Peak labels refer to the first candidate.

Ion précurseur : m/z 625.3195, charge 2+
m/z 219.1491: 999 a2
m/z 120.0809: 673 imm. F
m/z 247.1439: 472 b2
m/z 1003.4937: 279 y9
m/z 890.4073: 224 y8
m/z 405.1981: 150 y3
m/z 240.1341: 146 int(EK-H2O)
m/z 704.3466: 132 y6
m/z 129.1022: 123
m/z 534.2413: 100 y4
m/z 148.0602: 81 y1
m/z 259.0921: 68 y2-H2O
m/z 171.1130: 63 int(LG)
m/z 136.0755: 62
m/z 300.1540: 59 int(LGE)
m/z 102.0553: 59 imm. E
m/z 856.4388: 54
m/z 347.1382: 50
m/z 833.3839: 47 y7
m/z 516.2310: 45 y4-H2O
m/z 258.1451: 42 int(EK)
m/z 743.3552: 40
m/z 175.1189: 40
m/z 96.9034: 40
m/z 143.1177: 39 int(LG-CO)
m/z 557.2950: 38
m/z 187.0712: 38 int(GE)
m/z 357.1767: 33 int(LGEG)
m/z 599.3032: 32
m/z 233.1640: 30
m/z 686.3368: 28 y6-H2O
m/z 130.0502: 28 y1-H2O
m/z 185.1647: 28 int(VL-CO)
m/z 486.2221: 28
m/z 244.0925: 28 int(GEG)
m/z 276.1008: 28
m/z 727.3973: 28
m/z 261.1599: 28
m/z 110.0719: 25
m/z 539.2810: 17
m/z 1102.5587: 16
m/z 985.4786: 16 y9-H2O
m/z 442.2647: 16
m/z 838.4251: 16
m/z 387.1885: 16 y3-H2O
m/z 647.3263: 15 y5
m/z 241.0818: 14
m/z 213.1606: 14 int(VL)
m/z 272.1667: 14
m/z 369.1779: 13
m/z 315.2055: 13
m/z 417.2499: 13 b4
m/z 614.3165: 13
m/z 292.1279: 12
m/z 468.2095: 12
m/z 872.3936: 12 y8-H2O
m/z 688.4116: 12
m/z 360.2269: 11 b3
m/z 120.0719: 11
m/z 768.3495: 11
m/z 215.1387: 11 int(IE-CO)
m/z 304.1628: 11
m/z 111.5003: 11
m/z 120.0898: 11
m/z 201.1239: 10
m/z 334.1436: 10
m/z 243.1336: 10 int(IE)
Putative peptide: FVLGEGIEKEE, 99%
Modifications: none | Chemical formula: C56H88N12O20 | Mass error: +0.5 ppm | Bonds covered: 8 of 10 | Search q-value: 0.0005 | Termini: one end was not made by the enzyme | Residues the ladder does not order: F1-V2, K9-E10

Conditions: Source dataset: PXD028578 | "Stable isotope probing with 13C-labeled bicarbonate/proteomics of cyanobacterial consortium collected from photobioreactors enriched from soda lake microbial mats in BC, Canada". This one is from Phormidium sp. OSCR. Stable isotope probing with 13C-bicarbonate combined with metaproteomics was used to follow carbon transfer from the cyanobacterium Candidatus Phormidium alkaliphilum to heterotrophic members of an alkaliphilic soda-lake consortium. Cultures from a stirred photobioreactor received 2% 13C bicarbonate under a 16:8 h light:dark cycle. Samples were taken initially and at the end of each day and night over two days. The sample: material: cell pellet; treatment: 13C-bicarbonate (2% 13C); setting: stirred photobioreactor, 16:8 h light:dark. Peptides were generated by digestion with trypsin. The measurements used Q Exactive as the mass spectrometer and HCD for fragmentation.